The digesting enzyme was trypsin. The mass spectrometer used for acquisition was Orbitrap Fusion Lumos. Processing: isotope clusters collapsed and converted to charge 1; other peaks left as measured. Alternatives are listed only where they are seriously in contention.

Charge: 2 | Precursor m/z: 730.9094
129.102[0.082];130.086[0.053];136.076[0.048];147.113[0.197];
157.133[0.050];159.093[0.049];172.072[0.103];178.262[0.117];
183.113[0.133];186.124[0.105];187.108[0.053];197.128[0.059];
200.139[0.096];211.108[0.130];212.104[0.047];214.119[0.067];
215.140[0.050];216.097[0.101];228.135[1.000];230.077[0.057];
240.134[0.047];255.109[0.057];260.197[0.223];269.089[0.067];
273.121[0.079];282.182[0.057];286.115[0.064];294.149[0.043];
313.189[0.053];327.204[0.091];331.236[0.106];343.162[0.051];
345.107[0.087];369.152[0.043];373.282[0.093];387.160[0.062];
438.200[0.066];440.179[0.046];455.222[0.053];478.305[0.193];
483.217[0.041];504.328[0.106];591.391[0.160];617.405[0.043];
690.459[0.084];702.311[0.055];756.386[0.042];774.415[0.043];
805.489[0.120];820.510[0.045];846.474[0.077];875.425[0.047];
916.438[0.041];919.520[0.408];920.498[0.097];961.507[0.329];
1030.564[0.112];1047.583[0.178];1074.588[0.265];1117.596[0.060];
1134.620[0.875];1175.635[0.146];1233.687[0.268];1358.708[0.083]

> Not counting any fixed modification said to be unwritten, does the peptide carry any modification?
No, there is none to report.

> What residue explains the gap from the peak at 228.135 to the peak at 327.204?
They sit 99.069 apart, and that matches valine (V) (residue mass 99.068).

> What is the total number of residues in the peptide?
13 residues.

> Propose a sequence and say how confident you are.
LNVSQNDVLFALK
Reliability: near certain, 99%

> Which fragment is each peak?
228.135: b2, 1134.620: y10, 919.520: y8, 1233.687: y11, 260.197: y2, 147.113: y1, 478.305: y4, 1047.583: y9, 591.391: y5, 211.108: b2-NH3, 805.489: y7, 1030.564: y9-NH3, 331.236: y3, 186.124: internal NV-CO, 216.097: internal SQ, 200.139: a2, 327.204: b3, 690.459: y6, 129.102: y1-H2O, 214.119: internal NV, 1117.596: y10-NH3, 230.077: internal ND, 130.086: y1-NH3, 187.108: internal VS

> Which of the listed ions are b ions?
b2 and b3.